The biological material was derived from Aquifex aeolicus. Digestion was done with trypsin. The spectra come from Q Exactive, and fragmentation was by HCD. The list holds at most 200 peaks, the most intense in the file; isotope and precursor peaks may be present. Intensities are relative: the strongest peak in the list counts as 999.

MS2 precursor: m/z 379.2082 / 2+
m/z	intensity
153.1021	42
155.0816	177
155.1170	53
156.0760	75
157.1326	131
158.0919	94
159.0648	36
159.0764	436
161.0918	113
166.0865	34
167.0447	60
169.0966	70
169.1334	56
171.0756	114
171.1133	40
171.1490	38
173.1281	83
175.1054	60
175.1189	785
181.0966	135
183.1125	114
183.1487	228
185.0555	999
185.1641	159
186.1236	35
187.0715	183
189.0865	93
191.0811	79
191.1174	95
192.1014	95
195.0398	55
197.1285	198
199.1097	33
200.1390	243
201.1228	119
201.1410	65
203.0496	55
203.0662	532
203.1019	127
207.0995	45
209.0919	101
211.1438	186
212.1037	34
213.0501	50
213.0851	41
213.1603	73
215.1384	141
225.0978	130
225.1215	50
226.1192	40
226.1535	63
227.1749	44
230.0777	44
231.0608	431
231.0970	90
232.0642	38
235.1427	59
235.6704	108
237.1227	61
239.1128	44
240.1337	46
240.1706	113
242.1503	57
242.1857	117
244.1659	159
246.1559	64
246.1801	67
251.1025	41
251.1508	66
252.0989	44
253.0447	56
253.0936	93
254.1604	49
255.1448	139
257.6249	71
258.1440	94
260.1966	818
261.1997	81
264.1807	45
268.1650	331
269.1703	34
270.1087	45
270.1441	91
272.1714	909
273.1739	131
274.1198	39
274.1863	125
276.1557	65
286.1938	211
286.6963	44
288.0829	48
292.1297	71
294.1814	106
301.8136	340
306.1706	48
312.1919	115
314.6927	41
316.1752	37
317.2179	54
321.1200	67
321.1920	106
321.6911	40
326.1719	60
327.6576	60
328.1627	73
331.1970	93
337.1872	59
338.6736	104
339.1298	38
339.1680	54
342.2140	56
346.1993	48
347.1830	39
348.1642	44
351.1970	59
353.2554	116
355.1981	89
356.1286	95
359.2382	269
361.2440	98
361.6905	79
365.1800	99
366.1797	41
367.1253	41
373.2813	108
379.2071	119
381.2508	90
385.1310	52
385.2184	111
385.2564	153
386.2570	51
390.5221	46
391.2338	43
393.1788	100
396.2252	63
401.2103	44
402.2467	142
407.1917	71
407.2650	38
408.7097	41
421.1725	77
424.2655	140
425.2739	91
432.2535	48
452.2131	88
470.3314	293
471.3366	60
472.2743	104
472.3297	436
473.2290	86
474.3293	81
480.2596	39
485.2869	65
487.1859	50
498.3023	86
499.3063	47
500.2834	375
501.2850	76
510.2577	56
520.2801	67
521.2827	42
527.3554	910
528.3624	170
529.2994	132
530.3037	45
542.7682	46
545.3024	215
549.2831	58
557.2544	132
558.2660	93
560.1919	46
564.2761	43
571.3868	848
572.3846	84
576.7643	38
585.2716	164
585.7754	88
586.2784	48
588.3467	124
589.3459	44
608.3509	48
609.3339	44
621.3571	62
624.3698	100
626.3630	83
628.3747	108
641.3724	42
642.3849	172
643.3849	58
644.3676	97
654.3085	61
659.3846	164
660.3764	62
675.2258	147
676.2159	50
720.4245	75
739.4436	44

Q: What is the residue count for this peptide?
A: It has 7 residues.

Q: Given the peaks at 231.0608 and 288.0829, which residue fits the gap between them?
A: Taking the difference yields 57.0221, in agreement with glycine (G), residue mass 57.0215.

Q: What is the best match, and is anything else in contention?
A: DDGPILK - 95%

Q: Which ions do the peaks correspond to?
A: 527.36 (y5), 260.20 (y2), 203.07 (a2), 231.06 (b2), 470.33 (y4), 642.38 (y6), 528.36 (y5 iso1), 379.21 (prec++), 242.19 (y2-H2O), 373.28 (y3), 235.67 (y4++), 624.37 (y6-H2O), 261.20 (y2 iso1), 471.34 (y4 iso1), 643.38 (y6 iso1), 385.13 (b4), 213.05 (b2-H2O), 288.08 (b3), 264.18 (y5++), 367.13 (b4-H2O), 232.06 (b2 iso1)

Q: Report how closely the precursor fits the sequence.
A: Taking 379.2082 as the calculated m/z, the error equals +0.1 ppm.

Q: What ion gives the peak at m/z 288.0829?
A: m/z 288.0829 is labelled b3, which refers to the first 3 residues (DDG), charge 1+.

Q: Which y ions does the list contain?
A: y2, y3, y4, y5 and y6.